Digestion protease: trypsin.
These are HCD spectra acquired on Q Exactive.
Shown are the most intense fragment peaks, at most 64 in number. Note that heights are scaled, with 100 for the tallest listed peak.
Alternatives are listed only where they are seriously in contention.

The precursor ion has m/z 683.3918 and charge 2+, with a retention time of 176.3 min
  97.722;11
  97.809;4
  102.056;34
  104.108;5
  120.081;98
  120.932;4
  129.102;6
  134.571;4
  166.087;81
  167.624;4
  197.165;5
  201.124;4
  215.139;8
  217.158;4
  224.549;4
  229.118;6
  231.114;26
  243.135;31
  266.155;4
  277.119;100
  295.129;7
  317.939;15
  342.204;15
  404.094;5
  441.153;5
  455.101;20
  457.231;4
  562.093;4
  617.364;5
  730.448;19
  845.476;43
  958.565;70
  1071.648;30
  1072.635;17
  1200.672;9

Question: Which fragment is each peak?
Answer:
y1 166.09
y2 295.13
b5 617.36
b6 730.45
b7 845.48
b8 958.57
b9 1071.65
b10 1200.67
y2-H2O 277.12
internal DL-CO 201.12
internal LE-CO 215.14
internal DL 229.12
internal LE 243.14
internal DLL 342.20
internal DLLD 457.23
imm(E) 102.06
imm(F) 120.08

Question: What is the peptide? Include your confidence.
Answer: KLFDLLDLLEF (prob. 0.99)

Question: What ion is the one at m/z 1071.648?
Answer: At m/z 1071.648: b9, corresponding to the first 9 residues (KLFDLLDLL), charge 1+.

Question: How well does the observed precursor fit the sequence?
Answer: The m/z should be 683.3869 in theory, so the error is +7.2 ppm.

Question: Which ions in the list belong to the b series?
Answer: b5, b6, b7, b8, b9 and b10.